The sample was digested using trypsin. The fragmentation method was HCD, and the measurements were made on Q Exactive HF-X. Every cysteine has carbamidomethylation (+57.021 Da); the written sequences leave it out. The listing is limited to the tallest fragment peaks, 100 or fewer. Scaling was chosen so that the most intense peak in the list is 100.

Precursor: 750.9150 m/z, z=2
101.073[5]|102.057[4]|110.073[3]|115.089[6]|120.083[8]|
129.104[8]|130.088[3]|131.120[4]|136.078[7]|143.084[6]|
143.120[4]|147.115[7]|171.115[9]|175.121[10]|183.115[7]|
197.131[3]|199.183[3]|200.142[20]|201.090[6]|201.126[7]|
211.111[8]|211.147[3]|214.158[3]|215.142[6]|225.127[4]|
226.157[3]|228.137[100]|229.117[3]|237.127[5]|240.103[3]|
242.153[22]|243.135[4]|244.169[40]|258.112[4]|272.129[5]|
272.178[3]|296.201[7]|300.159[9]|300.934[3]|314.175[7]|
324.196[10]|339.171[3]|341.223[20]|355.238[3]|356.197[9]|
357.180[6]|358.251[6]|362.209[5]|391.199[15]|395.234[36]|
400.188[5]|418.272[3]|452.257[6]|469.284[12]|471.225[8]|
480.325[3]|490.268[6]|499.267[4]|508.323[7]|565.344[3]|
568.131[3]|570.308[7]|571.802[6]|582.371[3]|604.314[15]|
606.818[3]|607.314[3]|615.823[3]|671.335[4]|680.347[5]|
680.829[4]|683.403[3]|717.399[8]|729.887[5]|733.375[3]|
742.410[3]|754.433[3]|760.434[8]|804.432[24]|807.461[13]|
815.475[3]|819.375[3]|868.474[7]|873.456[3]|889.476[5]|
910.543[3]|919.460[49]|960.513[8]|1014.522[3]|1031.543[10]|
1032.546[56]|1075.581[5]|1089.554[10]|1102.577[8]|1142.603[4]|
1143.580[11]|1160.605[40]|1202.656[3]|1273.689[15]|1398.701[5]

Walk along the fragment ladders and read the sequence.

For the precursor at m/z 750.9150 in charge state 2+, the neutral mass is 1499.815 Da.

With water plus a proton (19.018) as the starting point, the y ladder from the C-terminus reads:
y1 175.121: +156.103 = R
y3 391.199: +216.078 = maybe D + T, or E + S; order not shown
y4 490.268: +99.069 = V
y5 604.314: +114.046 = N
y6 717.399: +113.085 = L/I
y7 804.432: +87.033 = S
y8 919.460: +115.028 = D
y9 1032.546: +113.086 = L/I
y10 1160.605: +128.059 = Q
y11 1273.689: +113.084 = L/I
Taking the last y ion from MH+ leaves 227.13 = maybe A + R, or L/I + N, or Q + V; order not shown

The b series is read from the N-terminus and starts from a proton (1.007):
b2 228.137: +227.130 = maybe A + R, or L/I + N, or Q + V; order not shown
b3 341.223: +113.086 = L/I
b4 469.284: +128.061 = Q
b5 582.371: +113.087 = L/I

These singly charged ions give only part of the sequence: <227.130>LQLDSLNV<216.078>R. Any L could be I.

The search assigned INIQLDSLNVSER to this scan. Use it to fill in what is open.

227.130 = IN (calculated 227.127)
216.078 = SE (calculated 216.075)
Its calculated mass is 1499.794 Da, and the precursor gives 1499.815.

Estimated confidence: 0.99
Fragment assignments: 175.121: y_1, 391.199: y_3, 490.268: y_4, 604.314: y_5, 717.399: y_6, 804.432: y_7, 919.460: y_8, 1032.546: y_9, 1160.605: y_10, 1273.689: y_11, 228.137: b_2, 341.223: b_3, 469.284: b_4, 582.371: b_5, 1142.603: y_10-H2O, 1143.580: y_10-NH3, 571.802: y_10-H2O++, 211.111: b_2-NH3, 324.196: b_3-NH3, 452.257: b_4-NH3, 565.344: b_5-NH3, 200.142: a_2, 183.115: internal-SL-H2O, 201.126: internal-SL, 214.158: internal-IQ-CO, 242.153: internal-IQ, 355.238: internal-IQL, 356.197: internal-NIQ, 357.180: internal-QLD, 101.073: Imm-Q, 102.057: Imm-E